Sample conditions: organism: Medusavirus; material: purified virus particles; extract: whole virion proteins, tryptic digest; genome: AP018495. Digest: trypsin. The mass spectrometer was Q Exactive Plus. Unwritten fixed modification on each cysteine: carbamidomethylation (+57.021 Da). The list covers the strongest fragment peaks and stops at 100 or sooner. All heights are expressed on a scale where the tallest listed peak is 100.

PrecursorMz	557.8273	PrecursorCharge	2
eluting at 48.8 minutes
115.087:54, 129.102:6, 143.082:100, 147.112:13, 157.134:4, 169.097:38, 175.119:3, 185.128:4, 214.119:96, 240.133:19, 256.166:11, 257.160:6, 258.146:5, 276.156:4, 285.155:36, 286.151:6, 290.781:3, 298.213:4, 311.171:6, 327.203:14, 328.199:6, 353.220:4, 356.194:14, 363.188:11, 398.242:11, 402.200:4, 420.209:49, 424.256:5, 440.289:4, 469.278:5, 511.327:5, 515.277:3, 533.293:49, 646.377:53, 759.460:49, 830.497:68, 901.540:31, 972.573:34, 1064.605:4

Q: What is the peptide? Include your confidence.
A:
1. AAAAALLLGSEK (99%)

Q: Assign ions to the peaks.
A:
m/z 147.112: y1
m/z 276.156: y2
m/z 363.188: y3
m/z 420.209: y4
m/z 533.293: y5
m/z 646.377: y6
m/z 759.460: y7
m/z 830.497: y8
m/z 901.540: y9
m/z 972.573: y10
m/z 143.082: b2
m/z 214.119: b3
m/z 285.155: b4
m/z 356.194: b5
m/z 469.278: b6
m/z 129.102: y1-H2O
m/z 258.146: y2-H2O
m/z 402.200: y4-H2O
m/z 115.087: a2
m/z 257.160: a4
m/z 328.199: a5
m/z 157.134: internal AL-CO
m/z 185.128: internal AL
m/z 256.166: internal AAL
m/z 298.213: internal ALL
m/z 327.203: internal AAAL

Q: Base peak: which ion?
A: You are looking at b2 at m/z 143.082, which corresponds to the first 2 residues (AA), charge 1+.

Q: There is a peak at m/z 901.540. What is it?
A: You are looking at y9 at m/z 901.540, which corresponds to the last 9 residues (AALLLGSEK), charge 1+.

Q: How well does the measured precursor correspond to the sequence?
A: The error is +0.6 ppm relative to the theoretical m/z of 557.8270.

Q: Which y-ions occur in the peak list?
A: y1, y2, y3, y4, y5, y6, y7, y8, y9 and y10.